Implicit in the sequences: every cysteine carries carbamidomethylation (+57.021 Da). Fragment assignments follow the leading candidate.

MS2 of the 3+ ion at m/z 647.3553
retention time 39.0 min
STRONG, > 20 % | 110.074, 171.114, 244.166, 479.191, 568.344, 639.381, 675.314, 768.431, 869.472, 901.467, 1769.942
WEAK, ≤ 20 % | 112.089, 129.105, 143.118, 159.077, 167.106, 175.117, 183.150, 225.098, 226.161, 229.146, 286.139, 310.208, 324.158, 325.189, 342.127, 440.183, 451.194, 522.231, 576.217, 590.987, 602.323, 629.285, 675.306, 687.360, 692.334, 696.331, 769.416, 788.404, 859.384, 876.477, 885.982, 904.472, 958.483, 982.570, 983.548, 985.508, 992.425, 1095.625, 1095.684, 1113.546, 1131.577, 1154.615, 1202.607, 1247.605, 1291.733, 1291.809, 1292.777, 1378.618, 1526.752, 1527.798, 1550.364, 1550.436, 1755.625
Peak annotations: 244.166 -> y2 +PK | 568.344 -> y5 +PLN | 639.381 -> y6 +A | 768.431 -> y7 +E | 869.472 -> y8 +T | 982.570 -> y9 +L | 1095.625 -> y10 +L | 1769.942 -> y16 | 171.114 -> b2 +VA | 958.483 -> b9 | 876.477 -> y16-H2O^2 | 1154.615 -> b11-H2O | 143.118 -> a2 | 325.189 -> internal PLN | 342.127 -> internal PED | 479.191 -> internal PEDH | 675.306 -> internal PEDHPV
Ranked matches:
- VAPEDHPVLLTEAPLNPK (prob. 90%)
Modifications: none; Formula: C88H142N22O27; Precursor mass error: +1.3 ppm; Intensity explained: 50%; Backbone bonds with an ion: 8 of 17; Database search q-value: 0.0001; Residues whose order the peaks leave open: V1-A2, P3-V8, P14-N16, P17-K18

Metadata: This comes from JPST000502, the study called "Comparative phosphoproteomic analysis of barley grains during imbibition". The sample: organism: Hordeum vulgare; strain: Golden Promise; material: embryo; extract: phosphopeptide enrichment (HAMMOC, titania). Proteins were digested with trypsin. Mass spectrometer: TripleTOF 5600.